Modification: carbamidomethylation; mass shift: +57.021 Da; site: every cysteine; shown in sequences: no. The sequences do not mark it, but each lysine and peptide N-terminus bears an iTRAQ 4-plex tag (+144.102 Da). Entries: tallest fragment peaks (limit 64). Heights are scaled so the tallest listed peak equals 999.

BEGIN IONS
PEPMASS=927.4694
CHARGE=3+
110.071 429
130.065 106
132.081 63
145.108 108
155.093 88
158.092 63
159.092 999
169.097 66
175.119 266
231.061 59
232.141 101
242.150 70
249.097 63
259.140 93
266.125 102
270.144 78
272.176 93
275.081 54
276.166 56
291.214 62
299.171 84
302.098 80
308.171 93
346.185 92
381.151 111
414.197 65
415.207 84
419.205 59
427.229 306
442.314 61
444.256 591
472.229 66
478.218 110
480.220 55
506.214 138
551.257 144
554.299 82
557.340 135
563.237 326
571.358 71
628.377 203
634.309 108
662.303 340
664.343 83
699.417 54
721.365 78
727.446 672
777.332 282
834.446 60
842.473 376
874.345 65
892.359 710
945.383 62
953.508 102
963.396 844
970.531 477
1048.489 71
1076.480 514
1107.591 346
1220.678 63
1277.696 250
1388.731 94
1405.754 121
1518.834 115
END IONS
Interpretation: SNCGVDDALWLQGLHQDVALPATR (99%)
Molecular formula: C117[13C]3H190N35[15N]O38S; Backbone bonds with an ion: 22 of 23; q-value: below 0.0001; Source protein: Disintegrin and metalloproteinase domain-containing protein 28 (Adam28, Q9JLN6); Protein's organism: Mus musculus; Measured neutral mass: 2779.386 Da
Peak labels: immonium H (110.071); intact tag (145.108); y1-NH3 (158.092); immonium W (159.092); int. PA (169.097); y1 (175.119); int. DD (231.061); b1 (232.141); int. LQ (242.150); y2-NH3 (259.140); int. HQ (266.125); int. PAT (270.144); int. NC (275.081); y2 (276.166); int. LQG (299.171); int. DDA (302.098); int. GLH (308.171); b2 (346.185); int. HQD (381.151); int. QDVA (414.197); y4-NH3 (427.229); y4 (444.256); a3 (478.218); int. HQDV (480.220); b3 (506.214); y10++ (554.299); y5 (557.340); b4 (563.237); y6 (628.377); a5 (634.309); b5 (662.303); y7 (727.446); b6 (777.332); y8 (842.473); b7-H2O (874.345); b7 (892.359); b8-H2O (945.383); y9-NH3 (953.508); b8 (963.396); y9 (970.531); a9 (1048.489); b9 (1076.480); y10 (1107.591); y11 (1220.678); y12 (1277.696); y13-NH3 (1388.731); y13 (1405.754); y14 (1518.834)

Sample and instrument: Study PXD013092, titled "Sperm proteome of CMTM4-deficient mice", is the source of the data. Species sampled: Mus musculus. The sample: material: sperm; itraq mix: Cmtm4 knockout and wild type. The proteins underwent trypsin digestion. Instrument = Q Exactive.